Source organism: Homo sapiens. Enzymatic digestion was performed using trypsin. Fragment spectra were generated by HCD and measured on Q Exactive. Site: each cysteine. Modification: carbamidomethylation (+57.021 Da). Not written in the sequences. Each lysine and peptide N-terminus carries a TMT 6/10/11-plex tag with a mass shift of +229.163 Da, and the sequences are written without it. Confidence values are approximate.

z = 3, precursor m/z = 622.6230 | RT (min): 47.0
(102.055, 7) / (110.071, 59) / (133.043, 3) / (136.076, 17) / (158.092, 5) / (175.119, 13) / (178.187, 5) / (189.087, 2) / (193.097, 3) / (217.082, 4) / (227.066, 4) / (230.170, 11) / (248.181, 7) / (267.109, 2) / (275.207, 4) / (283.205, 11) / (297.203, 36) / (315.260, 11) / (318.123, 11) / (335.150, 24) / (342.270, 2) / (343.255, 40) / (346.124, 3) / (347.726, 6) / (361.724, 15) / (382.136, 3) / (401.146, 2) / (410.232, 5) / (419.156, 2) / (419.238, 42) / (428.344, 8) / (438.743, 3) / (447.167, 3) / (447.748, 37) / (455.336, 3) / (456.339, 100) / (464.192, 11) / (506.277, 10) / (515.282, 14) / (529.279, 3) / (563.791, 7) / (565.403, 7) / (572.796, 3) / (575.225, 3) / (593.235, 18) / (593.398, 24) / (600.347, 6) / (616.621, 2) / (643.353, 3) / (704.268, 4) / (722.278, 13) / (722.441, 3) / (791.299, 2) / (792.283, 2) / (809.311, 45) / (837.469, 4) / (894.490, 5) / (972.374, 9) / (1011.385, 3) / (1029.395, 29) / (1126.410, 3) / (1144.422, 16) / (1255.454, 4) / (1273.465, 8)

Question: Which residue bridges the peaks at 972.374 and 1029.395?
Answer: The spacing of 57.021 matches glycine (G), whose residue mass is 57.021.

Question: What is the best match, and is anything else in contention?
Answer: IIHEDGYSEEECR (almost certain, 99%)

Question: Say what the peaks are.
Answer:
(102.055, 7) imm E / (110.071, 59) imm H / (133.043, 3) imm C(cam) / (136.076, 17) imm Y / (158.092, 5) y1-NH3 / (175.119, 13) y1 / (178.187, 5) none / (189.087, 2) internal-SE-CO / (193.097, 3) none / (217.082, 4) internal-SE / (227.066, 4) none / (230.170, 11) cleaved tag / (248.181, 7) none / (267.109, 2) internal-HE / (275.207, 4) none / (283.205, 11) none / (297.203, 36) b3²⁺ / (315.260, 11) a1 / (318.123, 11) y2-NH3 / (335.150, 24) y2 / (342.270, 2) none / (343.255, 40) b1 / (346.124, 3) internal-SEE / (347.726, 6) none / (361.724, 15) b4²⁺ / (382.136, 3) internal-HED / (401.146, 2) none / (410.232, 5) b5-H2O²⁺ / (419.156, 2) none / (419.238, 42) b5²⁺ / (428.344, 8) a2 / (438.743, 3) b6-H2O²⁺ / (447.167, 3) y3-NH3 / (447.748, 37) b6²⁺ / (455.336, 3) none / (456.339, 100) b2 / (464.192, 11) y3 / (506.277, 10) none / (515.282, 14) none / (529.279, 3) b7²⁺ / (563.791, 7) b8-H2O²⁺ / (565.403, 7) a3 / (572.796, 3) b8²⁺ / (575.225, 3) y4-H2O / (593.235, 18) y4 / (593.398, 24) b3 / (600.347, 6) none / (616.621, 2) p-H2O³⁺ / (643.353, 3) none / (704.268, 4) y5-H2O / (722.278, 13) y5 / (722.441, 3) b4 / (791.299, 2) y6-H2O / (792.283, 2) y6-NH3 / (809.311, 45) y6 / (837.469, 4) b5 / (894.490, 5) b6 / (972.374, 9) y7 / (1011.385, 3) y8-H2O / (1029.395, 29) y8 / (1126.410, 3) y9-H2O / (1144.422, 16) y9 / (1255.454, 4) y10-H2O / (1273.465, 8) y10

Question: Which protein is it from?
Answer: Guanine nucleotide-binding protein G(i) subunit alpha-2 (GNAI2, P04899), residues 55 to 67.